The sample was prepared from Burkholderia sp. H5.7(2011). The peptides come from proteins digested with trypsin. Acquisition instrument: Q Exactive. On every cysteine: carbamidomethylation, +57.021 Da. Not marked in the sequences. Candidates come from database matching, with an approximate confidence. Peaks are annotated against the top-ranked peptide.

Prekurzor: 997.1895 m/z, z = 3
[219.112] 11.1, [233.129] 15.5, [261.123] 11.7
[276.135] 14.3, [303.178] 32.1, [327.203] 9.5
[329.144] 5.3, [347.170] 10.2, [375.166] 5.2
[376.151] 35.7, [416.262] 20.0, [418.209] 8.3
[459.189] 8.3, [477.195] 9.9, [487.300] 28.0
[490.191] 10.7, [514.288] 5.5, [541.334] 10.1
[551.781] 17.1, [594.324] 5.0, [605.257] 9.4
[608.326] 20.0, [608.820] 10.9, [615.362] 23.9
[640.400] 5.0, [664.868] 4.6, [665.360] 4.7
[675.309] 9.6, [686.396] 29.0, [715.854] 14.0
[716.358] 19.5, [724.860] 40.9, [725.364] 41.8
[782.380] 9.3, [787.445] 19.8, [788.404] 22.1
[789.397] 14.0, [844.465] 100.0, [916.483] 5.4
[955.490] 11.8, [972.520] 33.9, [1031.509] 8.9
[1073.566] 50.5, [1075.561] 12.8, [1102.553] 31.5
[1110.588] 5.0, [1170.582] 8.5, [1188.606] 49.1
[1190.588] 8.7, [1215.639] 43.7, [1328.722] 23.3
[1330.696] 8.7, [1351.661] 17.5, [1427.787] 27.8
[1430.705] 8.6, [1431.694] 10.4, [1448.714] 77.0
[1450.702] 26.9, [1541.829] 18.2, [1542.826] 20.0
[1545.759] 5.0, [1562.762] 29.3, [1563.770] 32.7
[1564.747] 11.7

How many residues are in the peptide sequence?
Its length is 28 residues.

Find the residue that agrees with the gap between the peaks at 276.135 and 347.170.
The gap is 71.035, which matches alanine (A), residue mass 71.037.

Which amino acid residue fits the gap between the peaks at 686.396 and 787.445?
Observed difference: 101.049. Matching residue: threonine (T). Residue mass: 101.048.

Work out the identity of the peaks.
219.112: b2
233.129: internal-PY-CO
261.123: internal-PY
276.135: b3
303.178: y2
327.203: internal-LVN
329.144: internal-AEQ
347.170: b4
375.166: internal-NPY
376.151: internal-PYD
416.262: y3
418.209: b5
477.195: internal-PYDT
487.300: y4
490.191: internal-NPYD
551.781: b11²⁺
605.257: internal-PYDTQ
608.326: b12²⁺
615.362: y5
664.868: b13²⁺
675.309: b7
686.396: y6
715.854: y13-H2O²⁺
716.358: y13-NH3²⁺
724.860: y13²⁺
725.364: y13²⁺ isotope
787.445: y7
788.404: b8
844.465: y8
916.483: b9
955.490: y9-NH3
972.520: y9
1031.509: b10
1073.566: y10
1102.553: b11
1170.582: y11-H2O
1188.606: y11
1215.639: b12
1328.722: b13
1351.661: y12
1427.787: b14
1430.705: y13-H2O
1431.694: y13-NH3
1448.714: y13
1541.829: b15
1542.826: b15 isotope
1562.762: y14
1563.770: y14 isotope

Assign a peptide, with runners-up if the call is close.
#1 FAGAAEQLKS(+27.99)ALLVNPYDTQGTAQAIQR (confidence 90%)

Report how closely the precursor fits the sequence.
Theoretical m/z 997.1841; mass error +5.4 ppm.

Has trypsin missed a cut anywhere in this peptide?
1, namely after K9.

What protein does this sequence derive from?
Trehalose-6-phosphate synthase (WS90_20955, A0A124RUP3, Burkholderia cepacia), residues 393 to 420; it is shared, with other genes numbering 2.